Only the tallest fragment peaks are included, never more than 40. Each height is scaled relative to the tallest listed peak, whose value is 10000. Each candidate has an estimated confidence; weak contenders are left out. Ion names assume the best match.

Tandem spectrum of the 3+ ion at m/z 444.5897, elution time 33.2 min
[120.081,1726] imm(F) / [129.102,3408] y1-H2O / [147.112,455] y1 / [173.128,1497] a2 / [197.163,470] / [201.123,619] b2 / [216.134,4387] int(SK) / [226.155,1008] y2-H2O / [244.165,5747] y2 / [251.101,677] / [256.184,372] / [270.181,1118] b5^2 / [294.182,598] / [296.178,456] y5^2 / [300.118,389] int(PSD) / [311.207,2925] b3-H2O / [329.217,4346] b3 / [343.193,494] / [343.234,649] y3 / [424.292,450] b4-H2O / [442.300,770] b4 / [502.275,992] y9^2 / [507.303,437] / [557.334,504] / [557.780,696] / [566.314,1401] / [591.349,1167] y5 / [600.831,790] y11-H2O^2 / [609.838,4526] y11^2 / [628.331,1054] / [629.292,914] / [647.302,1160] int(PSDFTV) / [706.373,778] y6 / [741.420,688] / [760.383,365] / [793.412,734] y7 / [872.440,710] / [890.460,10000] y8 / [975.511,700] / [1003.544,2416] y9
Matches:
#1 ISKLPSDFTVPK [99%]
PTMs: none
Formula: C62H102N14O18
Monoisotopic mass: 1330.7497 Da
Precursor mass error: -1.8 ppm
Measured neutral mass: 1330.747 Da
Stretches of unproven order: F8-T9

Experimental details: Experimental condition: run type: standard. Acquired with HCD fragmentation. Sample: chemically synthesised peptides.